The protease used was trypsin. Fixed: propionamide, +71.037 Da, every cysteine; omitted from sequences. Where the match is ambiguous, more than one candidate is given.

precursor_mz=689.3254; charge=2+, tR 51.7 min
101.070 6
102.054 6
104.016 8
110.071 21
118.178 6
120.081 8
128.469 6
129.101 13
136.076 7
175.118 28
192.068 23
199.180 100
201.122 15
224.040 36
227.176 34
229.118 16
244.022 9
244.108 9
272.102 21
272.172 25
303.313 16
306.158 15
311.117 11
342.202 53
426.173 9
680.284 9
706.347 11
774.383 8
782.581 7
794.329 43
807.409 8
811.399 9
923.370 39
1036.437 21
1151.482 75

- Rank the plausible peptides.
  1. LLDLENENMMR	0.99

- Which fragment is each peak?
  102.054 imm E, 175.118 y1+, 199.180 a2+, 201.122 int(LD-CO), 227.176 b2+, 229.118 int(LD), 306.158 y2+, 342.202 b3+, 680.284 y5+, 794.329 y6+, 923.370 y7+, 1151.482 y9+